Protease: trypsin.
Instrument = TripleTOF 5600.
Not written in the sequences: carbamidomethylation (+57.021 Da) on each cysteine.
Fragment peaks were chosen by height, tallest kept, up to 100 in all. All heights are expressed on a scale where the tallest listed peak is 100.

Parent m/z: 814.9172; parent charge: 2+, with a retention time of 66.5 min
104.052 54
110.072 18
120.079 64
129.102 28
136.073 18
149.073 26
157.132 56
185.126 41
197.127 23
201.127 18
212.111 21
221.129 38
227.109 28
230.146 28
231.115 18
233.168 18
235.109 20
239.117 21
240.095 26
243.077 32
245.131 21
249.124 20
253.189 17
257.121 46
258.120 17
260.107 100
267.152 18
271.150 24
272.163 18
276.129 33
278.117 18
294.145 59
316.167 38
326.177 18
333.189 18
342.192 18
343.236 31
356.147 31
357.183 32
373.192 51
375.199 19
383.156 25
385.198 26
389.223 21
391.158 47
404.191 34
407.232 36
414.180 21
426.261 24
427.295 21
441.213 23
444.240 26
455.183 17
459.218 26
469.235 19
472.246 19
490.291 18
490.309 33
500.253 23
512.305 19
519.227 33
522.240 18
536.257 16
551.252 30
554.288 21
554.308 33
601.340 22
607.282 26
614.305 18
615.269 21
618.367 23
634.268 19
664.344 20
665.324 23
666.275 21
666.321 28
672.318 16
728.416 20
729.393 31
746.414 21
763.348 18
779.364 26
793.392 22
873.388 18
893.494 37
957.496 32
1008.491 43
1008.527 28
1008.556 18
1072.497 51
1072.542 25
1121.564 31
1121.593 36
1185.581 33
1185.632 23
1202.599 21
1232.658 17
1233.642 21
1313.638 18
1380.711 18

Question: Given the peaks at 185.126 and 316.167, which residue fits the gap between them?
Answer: Subtraction gives 131.041, which matches the residue mass of methionine (M) (131.040).

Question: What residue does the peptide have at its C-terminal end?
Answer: Residue: lysine (K).

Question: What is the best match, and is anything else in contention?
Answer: ALMQLDFQQFLM(+15.99)K, firm

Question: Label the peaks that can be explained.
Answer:
* 120.079 = Imm-F
* 294.145 = y2
* 157.132 = a2
* 104.052 = Imm-M
* 1072.497 = y8
* 391.158 = int DFQ
* 185.126 = b2
* 316.167 = b3
* 407.232 = y3
* 1121.593 = y9-CH4SO
* 404.191 = int FQQ
* 1185.581 = y9
* 957.496 = y7
* 551.252 = int FQQF
* 230.146 = y2-CH4SO
* 129.102 = y1-H2O
* 665.324 = y5-NH3
* 793.392 = y6-NH3
* 554.288 = y4
* 746.414 = y6-CH4SO
* 1313.638 = y10
* 672.318 = b6

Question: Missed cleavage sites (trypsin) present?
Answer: No.

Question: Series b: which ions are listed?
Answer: b2, b3 and b6.

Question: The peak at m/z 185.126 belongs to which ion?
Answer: The m/z 185.126 peak is b2, meaning the first 2 residues (AL), charge 1+.